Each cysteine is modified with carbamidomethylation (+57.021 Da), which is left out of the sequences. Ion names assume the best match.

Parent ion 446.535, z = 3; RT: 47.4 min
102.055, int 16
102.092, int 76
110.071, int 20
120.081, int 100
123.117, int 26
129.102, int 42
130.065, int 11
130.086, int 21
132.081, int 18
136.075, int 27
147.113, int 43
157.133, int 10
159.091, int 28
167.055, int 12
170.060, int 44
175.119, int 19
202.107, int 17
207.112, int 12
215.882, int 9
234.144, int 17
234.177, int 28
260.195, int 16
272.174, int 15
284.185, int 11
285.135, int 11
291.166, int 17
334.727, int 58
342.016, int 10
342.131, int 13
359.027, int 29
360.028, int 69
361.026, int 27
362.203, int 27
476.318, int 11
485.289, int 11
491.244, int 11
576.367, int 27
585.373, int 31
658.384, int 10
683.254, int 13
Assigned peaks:
m/z 147.11: y1 +K
m/z 234.14: y2 +S
m/z 291.17: y3 +G
m/z 362.20: y4 +A
m/z 491.24: y5 +E
m/z 129.10: y1-H2O
m/z 130.09: y1-NH3
m/z 683.25: b5-NH3
m/z 342.13: b5-NH3 2+
m/z 102.06: imm E
m/z 110.07: imm H
m/z 120.08: imm F
m/z 159.09: imm W
Peptide matches:
1. WFHNDFEAGSK (near certain, 99%)
Elemental formula: C62H80N16O18; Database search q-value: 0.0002; Observed mass: 1336.583 Da; Order taken from the database: W1-F6

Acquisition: Digested with trypsin. Instrument: Q Exactive HF-X (fragmentation by HCD).